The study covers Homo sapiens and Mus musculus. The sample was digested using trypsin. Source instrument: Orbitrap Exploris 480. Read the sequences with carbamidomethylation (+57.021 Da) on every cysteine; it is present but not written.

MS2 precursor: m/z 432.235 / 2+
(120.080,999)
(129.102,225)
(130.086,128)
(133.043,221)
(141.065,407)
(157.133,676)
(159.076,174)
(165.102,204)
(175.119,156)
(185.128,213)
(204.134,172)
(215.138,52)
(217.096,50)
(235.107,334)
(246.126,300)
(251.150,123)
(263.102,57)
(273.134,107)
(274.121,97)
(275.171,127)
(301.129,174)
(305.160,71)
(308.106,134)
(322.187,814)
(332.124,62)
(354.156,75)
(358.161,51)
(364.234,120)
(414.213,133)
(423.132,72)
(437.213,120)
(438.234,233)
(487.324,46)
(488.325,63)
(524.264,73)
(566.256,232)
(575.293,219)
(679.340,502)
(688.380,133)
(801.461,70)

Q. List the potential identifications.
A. ALLEDFR, almost certain

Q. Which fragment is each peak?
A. 175.119 = y1, 322.187 = y2, 437.213 = y3, 566.256 = y4, 679.340 = y5, 185.128 = b2, 305.160 = y2-NH3, 157.133 = a2, 235.107 = int DF-CO, 263.102 = int DF, 358.161 = int LED, 120.080 = immonium F

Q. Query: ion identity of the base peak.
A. The peak at m/z 120.080 is the ion immonium F, which here means the immonium ion of phenylalanine.

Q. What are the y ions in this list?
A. y1, y2, y3, y4 and y5.